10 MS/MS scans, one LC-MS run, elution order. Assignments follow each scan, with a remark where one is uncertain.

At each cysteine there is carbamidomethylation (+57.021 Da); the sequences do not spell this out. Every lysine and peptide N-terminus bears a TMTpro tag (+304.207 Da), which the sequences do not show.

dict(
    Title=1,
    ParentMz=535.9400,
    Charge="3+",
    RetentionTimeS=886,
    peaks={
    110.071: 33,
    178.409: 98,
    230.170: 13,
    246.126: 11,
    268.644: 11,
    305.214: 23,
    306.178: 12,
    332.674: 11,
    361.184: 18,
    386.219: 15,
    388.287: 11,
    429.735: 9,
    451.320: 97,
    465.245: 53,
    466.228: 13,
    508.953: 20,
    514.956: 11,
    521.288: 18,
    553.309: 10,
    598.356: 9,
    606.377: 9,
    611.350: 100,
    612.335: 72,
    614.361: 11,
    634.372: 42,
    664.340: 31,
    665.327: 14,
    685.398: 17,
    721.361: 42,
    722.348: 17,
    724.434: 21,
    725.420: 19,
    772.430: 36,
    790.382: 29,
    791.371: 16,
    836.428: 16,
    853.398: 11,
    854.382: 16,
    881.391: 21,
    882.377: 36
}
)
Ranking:
* CAQ[+0.9840]GCICK - 40%
* CAQGCICK at M+1 - 10%
* anything else - 50%
Fragment annotation (best match):
- y2, 611.350
- y1, 451.320
- b1, 465.245
- b5, 882.377
- whole tag, 305.214
- y3, 724.434
- b4, 722.348
- a5, 854.382
- b3, 665.327
- y2++, 306.178

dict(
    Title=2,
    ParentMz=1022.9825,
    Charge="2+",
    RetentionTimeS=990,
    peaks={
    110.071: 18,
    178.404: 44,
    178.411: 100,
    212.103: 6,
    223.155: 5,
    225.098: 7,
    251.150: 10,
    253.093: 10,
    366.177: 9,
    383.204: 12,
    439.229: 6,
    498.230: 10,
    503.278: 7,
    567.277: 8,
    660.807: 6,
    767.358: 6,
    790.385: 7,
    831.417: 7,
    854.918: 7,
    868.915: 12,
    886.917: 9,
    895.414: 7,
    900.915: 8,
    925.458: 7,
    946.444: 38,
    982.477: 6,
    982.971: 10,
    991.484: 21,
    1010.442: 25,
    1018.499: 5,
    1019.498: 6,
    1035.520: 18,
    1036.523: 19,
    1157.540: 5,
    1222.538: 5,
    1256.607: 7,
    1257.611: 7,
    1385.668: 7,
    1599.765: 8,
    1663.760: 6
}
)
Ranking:
* M[+15.9949]DAEQDPNVQVDHLN - 90%
Peptide ends: one end was not made by the enzyme
Fragment annotation:
- b6-CH4SO, 946.444
- b6, 1010.442
- y9 isotope, 1036.523
- y9, 1035.520
- imm H, 110.071
- y3, 383.204
- y4, 498.230
- y3-NH3, 366.177
- b2, 567.277
- b9-CH4SO isotope, 1257.611
- b2-CH4SO, 503.278
- b5, 895.414
- b5-CH4SO, 831.417
- b9-CH4SO, 1256.607
- y9-NH3 isotope, 1019.498
- int PNVQ, 439.229
- b4, 767.358
- y9-NH3, 1018.499
- b8-CH4SO, 1157.540

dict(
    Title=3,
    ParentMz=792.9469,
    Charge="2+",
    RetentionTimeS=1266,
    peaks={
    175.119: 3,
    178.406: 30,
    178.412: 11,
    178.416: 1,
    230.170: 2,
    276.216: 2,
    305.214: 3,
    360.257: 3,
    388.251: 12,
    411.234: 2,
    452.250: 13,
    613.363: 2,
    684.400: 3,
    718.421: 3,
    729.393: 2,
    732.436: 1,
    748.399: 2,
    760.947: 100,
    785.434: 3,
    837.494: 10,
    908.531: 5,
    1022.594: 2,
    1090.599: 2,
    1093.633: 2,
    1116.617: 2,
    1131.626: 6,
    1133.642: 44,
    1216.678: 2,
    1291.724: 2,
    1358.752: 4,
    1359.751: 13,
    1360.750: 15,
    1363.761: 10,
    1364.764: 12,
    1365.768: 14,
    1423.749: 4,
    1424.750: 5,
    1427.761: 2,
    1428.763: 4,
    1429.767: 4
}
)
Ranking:
* M[+15.9949]PQAPAGLAGPVR - 80%
* anything else - 20%
Fragment annotation:
- prec-CH4SO++, 760.947
- y12, 1133.642
- b1, 452.250
- y9, 837.494
- y10, 908.531
- b4-CH4SO, 684.400
- y1, 175.119
- whole tag, 305.214
- y4-NH3, 411.234
- b4, 748.399
- b3-CH4SO, 613.363
- y12-NH3, 1116.617
- b9-CH4SO, 1093.633
- b8-CH4SO, 1022.594

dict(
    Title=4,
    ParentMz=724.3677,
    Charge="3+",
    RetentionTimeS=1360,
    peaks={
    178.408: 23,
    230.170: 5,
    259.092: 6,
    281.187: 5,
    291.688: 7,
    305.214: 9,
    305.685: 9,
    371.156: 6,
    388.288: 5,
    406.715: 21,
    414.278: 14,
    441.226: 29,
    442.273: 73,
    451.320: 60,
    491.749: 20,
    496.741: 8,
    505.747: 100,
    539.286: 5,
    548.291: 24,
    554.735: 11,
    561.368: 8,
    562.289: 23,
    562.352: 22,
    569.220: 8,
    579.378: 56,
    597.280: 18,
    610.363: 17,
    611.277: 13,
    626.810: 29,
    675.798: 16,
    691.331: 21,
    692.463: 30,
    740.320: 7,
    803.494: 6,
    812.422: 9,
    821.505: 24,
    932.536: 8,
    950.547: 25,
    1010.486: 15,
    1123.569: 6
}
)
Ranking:
* HPASDS[+79.9663]EIEELQK - 99%
Fragment annotation:
- b7-H3PO4++, 505.747
- b1, 442.273
- y1, 451.320
- y2, 579.378
- y3, 692.463
- b9-H3PO4++, 626.810
- b6-H3PO4++, 441.226
- y5, 950.547
- y4, 821.505
- b8-H3PO4++, 562.289
- y2-NH3, 562.352
- b10-H3PO4++, 691.331
- b5++, 406.715
- b3, 610.363
- b9++, 675.798
- b7-H3PO4, 1010.486
- a1, 414.278
- b8++, 611.277
- b7++, 554.735
- b3++, 305.685
- b5, 812.422
- whole tag, 305.214
- y5-H2O, 932.536
- y2-H2O, 561.368
- b10++, 740.320
- b8-H3PO4, 1123.569
- int PASD, 371.156
- y4-H2O, 803.494
- int EE, 259.092

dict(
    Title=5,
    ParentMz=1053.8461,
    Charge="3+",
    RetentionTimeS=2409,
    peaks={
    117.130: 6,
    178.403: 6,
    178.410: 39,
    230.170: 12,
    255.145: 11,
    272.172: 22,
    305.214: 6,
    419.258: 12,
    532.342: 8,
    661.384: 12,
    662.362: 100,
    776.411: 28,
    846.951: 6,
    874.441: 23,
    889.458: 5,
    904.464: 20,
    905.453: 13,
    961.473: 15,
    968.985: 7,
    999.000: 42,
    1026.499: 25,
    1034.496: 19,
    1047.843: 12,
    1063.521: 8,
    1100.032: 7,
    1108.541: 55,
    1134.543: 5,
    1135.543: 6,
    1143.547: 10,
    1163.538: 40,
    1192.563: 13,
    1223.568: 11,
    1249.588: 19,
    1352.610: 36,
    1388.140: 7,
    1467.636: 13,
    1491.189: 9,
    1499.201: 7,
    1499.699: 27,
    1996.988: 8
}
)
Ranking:
* NLEDEEEPKDEDFSPDGGYIPR - 99%
Peptide ends: one end was not made by the enzyme
Fragment annotation:
- y6, 662.362
- y10, 1108.541
- y15++, 999.000
- b7, 1163.538
- y12, 1352.610
- b4, 776.411
- b12++, 1026.499
- y8, 874.441
- y2, 272.172
- b10++, 904.464
- b6, 1034.496
- b16++, 1249.588
- y9, 961.473
- b5, 905.453
- y18++, 1192.563
- y13, 1467.636
- b1, 419.258
- b3, 661.384
- prec-H2O+++, 1047.843
- y11, 1223.568
- y2-NH3, 255.145
- b14++, 1143.547
- y15, 1996.988
- y16++, 1063.521
- b2, 532.342
- b13++, 1100.032
- b19++, 1388.140
- b11++, 968.985
- whole tag, 305.214
- b9++, 846.951
- a7, 1135.543
- int PKDED, 889.458
- b14-H2O++, 1134.543

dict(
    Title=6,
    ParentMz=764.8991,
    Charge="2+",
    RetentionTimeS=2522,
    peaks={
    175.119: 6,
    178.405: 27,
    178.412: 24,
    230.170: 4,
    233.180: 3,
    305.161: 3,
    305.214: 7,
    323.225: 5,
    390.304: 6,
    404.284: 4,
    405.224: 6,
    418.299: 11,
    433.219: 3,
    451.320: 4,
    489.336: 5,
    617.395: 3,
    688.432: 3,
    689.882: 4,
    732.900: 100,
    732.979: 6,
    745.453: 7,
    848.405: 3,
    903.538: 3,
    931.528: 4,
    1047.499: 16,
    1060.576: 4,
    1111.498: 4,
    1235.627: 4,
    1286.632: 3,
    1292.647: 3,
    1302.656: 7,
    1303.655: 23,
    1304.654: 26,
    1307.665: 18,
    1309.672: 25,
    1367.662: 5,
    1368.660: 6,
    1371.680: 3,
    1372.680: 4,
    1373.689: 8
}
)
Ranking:
* IAQAGWEM[+15.9949]FR - 90%
Peptide ends: one end was not made by the enzyme
Fragment annotation:
- prec-CH4SO++, 732.900
- y9-CH4SO, 1047.499
- b1, 418.299
- whole tag, 305.214
- b5, 745.453
- a1, 390.304
- y1, 175.119
- y3-CH4SO, 405.224
- b2, 489.336
- b7, 1060.576
- b6, 931.528
- y9, 1111.498
- b3, 617.395
- y7-CH4SO, 848.405
- b4, 688.432
- a6, 903.538
- y2-NH3, 305.161

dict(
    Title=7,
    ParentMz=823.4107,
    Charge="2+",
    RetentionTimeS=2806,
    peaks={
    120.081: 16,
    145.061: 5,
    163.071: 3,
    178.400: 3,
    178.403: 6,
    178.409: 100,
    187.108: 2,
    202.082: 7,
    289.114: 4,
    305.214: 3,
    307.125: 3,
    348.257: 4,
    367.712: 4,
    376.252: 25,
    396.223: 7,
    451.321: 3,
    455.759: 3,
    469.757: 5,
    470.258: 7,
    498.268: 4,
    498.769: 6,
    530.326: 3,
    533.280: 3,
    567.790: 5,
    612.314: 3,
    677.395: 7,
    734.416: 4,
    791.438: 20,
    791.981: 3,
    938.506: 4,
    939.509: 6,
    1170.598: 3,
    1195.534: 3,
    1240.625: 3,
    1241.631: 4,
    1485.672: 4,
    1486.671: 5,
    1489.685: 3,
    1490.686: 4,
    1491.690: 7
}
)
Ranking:
* APGFGGFGSSAVSGGS - 99%
Peptide ends: one end was not made by the enzyme
Fragment annotation:
- b1, 376.252
- b6, 791.438
- imm F, 120.081
- b4, 677.395
- y3-H2O, 202.082
- y2-H2O, 145.061
- b5, 734.416
- a1, 348.257
- b7, 938.506
- y4-H2O, 289.114
- b11 isotope, 1241.631
- whole tag, 305.214
- y4, 307.125
- b3, 530.326
- b11, 1240.625
- y2, 163.071

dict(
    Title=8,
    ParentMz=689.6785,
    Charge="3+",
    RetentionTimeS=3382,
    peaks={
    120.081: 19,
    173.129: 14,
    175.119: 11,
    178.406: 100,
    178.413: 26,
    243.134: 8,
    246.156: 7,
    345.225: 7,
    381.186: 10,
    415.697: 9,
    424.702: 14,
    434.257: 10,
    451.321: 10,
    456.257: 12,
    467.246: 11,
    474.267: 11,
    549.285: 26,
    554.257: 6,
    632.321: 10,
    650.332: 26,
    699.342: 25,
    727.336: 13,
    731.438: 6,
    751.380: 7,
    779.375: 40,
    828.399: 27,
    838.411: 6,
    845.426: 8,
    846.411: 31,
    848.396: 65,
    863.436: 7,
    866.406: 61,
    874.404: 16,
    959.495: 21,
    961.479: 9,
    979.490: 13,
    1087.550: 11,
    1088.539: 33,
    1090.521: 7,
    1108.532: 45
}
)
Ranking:
* EDTESLEIFQN[-17.0265]EVAR - 70%
* anything else - 30%
Fragment annotation:
- b5-H2O, 848.396
- b5, 866.406
- b7, 1108.532
- b4, 779.375
- y9, 1088.539
- y7, 846.411
- y7-H2O, 828.399
- b3, 650.332
- b2, 549.285
- y6, 699.342
- y8, 959.495
- imm F, 120.081
- b6, 979.490
- y4-H2O, 456.257
- y4, 474.267
- y1, 175.119
- b1, 434.257
- b3-H2O, 632.321
- b6-H2O, 961.479
- int LE, 243.134
- b7-H2O, 1090.521
- a4, 751.380
- y3, 345.225
- y2, 246.156
- a5, 838.411
- y5-NH3, 554.257

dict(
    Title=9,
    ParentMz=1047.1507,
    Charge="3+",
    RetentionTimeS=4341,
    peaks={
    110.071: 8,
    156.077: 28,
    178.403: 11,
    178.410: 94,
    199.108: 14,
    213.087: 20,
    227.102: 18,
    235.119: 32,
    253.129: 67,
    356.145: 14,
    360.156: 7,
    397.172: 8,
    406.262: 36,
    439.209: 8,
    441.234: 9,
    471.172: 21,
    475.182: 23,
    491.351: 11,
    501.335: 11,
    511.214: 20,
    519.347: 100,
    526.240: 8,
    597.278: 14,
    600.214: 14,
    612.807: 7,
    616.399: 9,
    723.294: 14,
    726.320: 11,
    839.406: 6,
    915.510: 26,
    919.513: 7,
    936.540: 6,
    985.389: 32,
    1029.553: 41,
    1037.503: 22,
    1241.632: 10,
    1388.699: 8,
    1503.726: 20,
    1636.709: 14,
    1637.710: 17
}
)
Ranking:
* TLPPSDNPDFDPEEDEPTLEASWPH - 99%
Peptide ends: one end was not made by the enzyme
Fragment annotation:
- b2, 519.347
- y2, 253.129
- b7, 1029.553
- b1, 406.262
- y2-H2O, 235.119
- y1, 156.077
- b6, 915.510
- int PDFD, 475.182
- y9, 1037.503
- int DPEE, 471.172
- int PPSDN, 511.214
- b11, 1503.726
- int PD, 213.087
- int PE, 227.102
- y14 isotope, 1637.710
- int PEE, 356.145
- int PEEDE, 600.214
- int PT, 199.108
- y14, 1636.709
- y5, 597.278
- a2, 491.351
- y6, 726.320
- b2-H2O, 501.335
- b9, 1241.632
- b3, 616.399
- int EPTL, 441.234
- y4, 526.240
- int PPSD, 397.172
- b10, 1388.699
- y3, 439.209
- imm H, 110.071
- int PDF, 360.156
- y7, 839.406

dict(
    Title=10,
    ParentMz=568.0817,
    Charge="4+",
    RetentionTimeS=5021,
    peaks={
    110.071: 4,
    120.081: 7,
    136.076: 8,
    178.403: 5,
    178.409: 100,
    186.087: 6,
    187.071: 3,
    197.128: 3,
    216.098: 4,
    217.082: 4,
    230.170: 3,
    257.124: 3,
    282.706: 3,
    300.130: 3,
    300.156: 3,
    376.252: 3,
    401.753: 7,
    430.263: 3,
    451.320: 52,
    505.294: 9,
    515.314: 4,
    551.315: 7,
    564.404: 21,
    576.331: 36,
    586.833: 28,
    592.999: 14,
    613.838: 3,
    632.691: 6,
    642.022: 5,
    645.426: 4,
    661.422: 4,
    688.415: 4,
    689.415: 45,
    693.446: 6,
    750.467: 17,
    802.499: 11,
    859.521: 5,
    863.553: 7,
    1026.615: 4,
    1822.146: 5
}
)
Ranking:
* AEAILGQNAAYLGELK - 99%
Peptide ends: one end was not made by the enzyme
Fragment annotation:
- y1, 451.320
- b4, 689.415
- b3, 576.331
- y2, 564.404
- y4, 750.467
- b5, 802.499
- b2, 505.294
- imm Y, 136.076
- y5, 863.553
- int GQ, 186.087
- y3, 693.446
- b6, 859.521
- y6, 1026.615
- a4, 661.422
- int LGE, 300.156
- b1, 376.252
- int NAA, 257.124
- y2++, 282.706
- int GQN, 300.130
- int GE, 187.071

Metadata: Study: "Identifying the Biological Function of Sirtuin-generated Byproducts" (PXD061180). Organism(s): Homo sapiens. Enzyme used for proteolysis: trypsin. Spectra from Orbitrap Fusion Lumos, fragmentation method HCD.